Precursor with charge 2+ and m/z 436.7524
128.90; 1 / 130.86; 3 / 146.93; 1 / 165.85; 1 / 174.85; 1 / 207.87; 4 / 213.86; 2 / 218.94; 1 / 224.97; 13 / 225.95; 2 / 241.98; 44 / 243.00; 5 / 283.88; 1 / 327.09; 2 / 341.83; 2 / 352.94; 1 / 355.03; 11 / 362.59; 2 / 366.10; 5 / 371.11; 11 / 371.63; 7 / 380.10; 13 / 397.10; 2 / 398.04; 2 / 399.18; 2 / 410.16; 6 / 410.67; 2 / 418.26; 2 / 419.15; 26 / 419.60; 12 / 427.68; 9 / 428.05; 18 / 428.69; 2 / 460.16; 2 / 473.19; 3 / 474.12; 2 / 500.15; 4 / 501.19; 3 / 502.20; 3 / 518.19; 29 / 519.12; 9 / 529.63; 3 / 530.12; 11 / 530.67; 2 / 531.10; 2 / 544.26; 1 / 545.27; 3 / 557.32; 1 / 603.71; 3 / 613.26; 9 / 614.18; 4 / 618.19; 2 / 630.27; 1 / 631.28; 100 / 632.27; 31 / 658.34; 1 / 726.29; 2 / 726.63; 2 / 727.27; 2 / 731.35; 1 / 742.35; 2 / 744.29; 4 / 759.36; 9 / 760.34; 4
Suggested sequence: IQIFSHK
Certainty: 0.99
Chemical formula: C41H65N11O10 | Mass error: -1.5 ppm | Cleavages seen: 4 of 6 | Measured neutral mass: 871.490 Da | Order not fixed by the main ion series: S5-K7
Matched peaks: b2-NH3 224.97, b2 241.98, b3 355.03, y3 371.11, y6 2+ 380.10, precursor-H2O 2+ 427.68, y4-H2O 500.15, b4 502.20, y4 518.19, y4 iso1 519.12, y5-H2O 613.26, y5 631.28, y5 iso1 632.27, y6-NH3 742.35, y6 759.36, y6 iso1 760.34

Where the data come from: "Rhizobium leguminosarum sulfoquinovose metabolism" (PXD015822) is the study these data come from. Sample source (organism): Rhizobium cf. leguminosarum. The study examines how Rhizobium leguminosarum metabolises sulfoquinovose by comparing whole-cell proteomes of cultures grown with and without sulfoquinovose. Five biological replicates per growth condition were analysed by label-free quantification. Conditions of this sample: material: whole cell lysate; treatment: sulfoquinovose. Proteolysis: trypsin. Acquired on LTQ Orbitrap Elite with CID. Fragment masses are of low resolution, good to about 0.5 m/z.